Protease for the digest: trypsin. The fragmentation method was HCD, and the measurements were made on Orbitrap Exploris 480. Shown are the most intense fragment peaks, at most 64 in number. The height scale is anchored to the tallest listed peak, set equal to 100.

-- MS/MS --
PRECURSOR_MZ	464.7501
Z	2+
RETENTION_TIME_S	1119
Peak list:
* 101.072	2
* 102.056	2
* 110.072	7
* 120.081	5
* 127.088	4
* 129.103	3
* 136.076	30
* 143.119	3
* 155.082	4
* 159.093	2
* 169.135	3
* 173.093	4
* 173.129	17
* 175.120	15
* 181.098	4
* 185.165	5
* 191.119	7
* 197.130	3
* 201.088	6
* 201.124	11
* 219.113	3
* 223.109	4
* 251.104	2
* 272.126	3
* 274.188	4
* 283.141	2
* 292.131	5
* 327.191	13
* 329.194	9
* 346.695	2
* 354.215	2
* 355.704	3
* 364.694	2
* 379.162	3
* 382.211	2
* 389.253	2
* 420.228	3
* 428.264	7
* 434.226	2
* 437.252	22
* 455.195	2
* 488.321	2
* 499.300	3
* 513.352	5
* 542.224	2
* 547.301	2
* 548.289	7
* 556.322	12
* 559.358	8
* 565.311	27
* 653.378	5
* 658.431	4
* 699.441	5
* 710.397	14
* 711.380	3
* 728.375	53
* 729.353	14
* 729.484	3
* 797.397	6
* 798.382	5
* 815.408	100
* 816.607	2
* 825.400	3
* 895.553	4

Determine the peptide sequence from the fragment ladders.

Precursor at m/z 464.7501 and 2+, hence neutral mass 927.486 Da.

y series | from C-terminus | start H2O + H+ (19.018):
y1 175.120: +156.102 = R
y2 274.188: +99.068 = V
y3 437.252: +163.064 = Y
y4 565.311: +128.059 = Q
y5 728.375: +163.064 = Y
y6 815.408: +87.033 = S
From the last y ion to the intact peptide (MH+): 113.08 = L/I

Spectrum assigned to ISYQYVR (calc. 927.481 Da). The masses do not tell L from I, so that choice is not read from the ladders.

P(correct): 99%
Fragment matches: 101.072 = Imm-Q | 136.076 = Imm-Y | 173.129 = a2 | 175.120 = y1 | 201.124 = b2 | 223.109 = internal SY-CO | 251.104 = internal SY | 274.188 = y2 | 292.131 = internal YQ | 364.694 = y5++ | 379.162 = internal SYQ | 420.228 = y3-NH3 | 437.252 = y3 | 455.195 = internal YQY | 542.224 = internal SYQY | 547.301 = y4-H2O | 548.289 = y4-NH3 | 565.311 = y4 | 728.375 = y5 | 797.397 = y6-H2O | 798.382 = y6-NH3 | 815.408 = y6